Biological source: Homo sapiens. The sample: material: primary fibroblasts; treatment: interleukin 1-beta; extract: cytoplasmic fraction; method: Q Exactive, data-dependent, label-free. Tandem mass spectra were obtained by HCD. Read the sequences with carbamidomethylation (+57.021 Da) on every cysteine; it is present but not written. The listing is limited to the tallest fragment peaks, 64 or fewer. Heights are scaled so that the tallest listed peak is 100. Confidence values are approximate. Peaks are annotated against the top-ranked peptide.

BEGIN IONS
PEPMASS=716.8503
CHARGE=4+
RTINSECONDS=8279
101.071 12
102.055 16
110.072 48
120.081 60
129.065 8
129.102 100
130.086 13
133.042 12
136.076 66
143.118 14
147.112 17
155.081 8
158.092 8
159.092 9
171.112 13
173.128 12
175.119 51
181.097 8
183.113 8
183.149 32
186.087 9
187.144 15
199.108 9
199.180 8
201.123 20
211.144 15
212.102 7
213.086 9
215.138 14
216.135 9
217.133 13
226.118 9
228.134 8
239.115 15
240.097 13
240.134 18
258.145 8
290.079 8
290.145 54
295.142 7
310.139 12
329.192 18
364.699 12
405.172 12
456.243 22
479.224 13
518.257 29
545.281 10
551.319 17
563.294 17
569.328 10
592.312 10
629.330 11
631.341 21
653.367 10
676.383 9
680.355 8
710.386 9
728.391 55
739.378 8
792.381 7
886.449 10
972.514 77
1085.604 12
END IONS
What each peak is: 175.119: y1 +R | 290.145: y2 +D | 405.172: y3 +D | 518.257: y4 +I | 631.341: y5 +I | 728.391: y6 +P | 364.699: y6^2 | 972.514: y8 +PF | 1085.604: y9 +L | 216.135: b2 +SK | 629.330: b6 | 792.381: b7 +Y | 158.092: y1-NH3 | 710.386: y6-H2O | 199.108: b2-NH3 | 183.149: internal-LP-CO | 186.087: internal-NA | 211.144: internal-LP | 228.134: internal-IN | 240.134: internal-EK-H2O | 258.145: internal-EK | 290.079: internal-CE | 456.243: internal-PTEK | 569.328: internal-PTEKL | 102.055: E immonium | 120.081: F immonium | 133.042: C(cam) immonium | 136.076: Y immonium
Assignment: SKDINAYNCEEPTEKLPFPIIDDR
P(correct): 90%
Other contenders: n/a
Modified residues: only the fixed ones | Mass error: +0.8 ppm | From protein: Peroxiredoxin-6 (PRDX6, P30041) | Taxon: Homo sapiens